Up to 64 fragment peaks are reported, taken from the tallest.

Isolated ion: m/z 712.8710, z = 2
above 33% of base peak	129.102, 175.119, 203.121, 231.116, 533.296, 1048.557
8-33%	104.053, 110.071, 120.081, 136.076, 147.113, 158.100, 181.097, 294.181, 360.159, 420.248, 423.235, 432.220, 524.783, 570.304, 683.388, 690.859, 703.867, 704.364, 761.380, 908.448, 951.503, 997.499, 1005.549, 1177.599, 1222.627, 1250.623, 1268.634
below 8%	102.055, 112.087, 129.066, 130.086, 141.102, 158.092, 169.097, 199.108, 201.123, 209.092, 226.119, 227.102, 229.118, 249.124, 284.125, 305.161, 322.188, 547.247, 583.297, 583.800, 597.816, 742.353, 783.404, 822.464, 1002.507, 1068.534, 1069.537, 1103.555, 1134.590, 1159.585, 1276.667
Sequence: MVEPERIFTFR (0.99)
Elemental formula: C65H101N17O17S | Error: -0.5 ppm | Bonds covered: 8 of 10 | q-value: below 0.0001 | Measured neutral mass: 1423.727 Da
Ion assignments: 102.055 = immonium E; 104.053 = immonium M; 112.087 = immonium R-NH3; 120.081 = immonium F; 158.092 = y1-NH3; 175.119 = y1; 199.108 = internal-EP-CO; 201.123 = internal-VE-CO; 203.121 = a2; 209.092 = internal-EP-H2O; 227.102 = internal-EP; 229.118 = internal-VE; 231.116 = b2; 249.124 = internal-FT; 305.161 = y2-NH3; 322.188 = y2; 360.159 = b3; 420.248 = y6(2+); 423.235 = y3; 524.783 = y8-NH3(2+); 533.296 = y8(2+); 570.304 = y4; 597.816 = y9(2+); 683.388 = y5; 703.867 = precursor-H2O(2+); 704.364 = precursor-NH3(2+); 742.353 = b6; 822.464 = y6-NH3; 951.503 = y7-NH3; 1002.507 = b8; 1048.557 = y8-NH3; 1103.555 = b9; 1177.599 = y9-NH3; 1222.627 = a10; 1250.623 = b10; 1276.667 = y10-NH3
Probably mixed in: EAAGSVFTLDAEGR (2+, m/z 711.85): 432.220 = y4; 547.247 = y5; 761.380 = y7; 908.448 = y8

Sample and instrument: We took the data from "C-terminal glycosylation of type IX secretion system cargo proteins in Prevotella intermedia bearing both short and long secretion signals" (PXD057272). The sample under study is from Prevotella intermedia ATCC 25611 = DSM 20706. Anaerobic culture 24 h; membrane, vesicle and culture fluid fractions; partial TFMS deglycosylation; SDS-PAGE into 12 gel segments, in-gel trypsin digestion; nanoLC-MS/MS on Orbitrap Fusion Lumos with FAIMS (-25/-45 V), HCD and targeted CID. Sample details: strain: ATCC 25611; medium: brain-heart infusion and tryptic soy broth with hemin, vitamin K and cysteine; time: 24 h growth. Protease used: trypsin. The mass spectrometer used for acquisition was Orbitrap Fusion Lumos.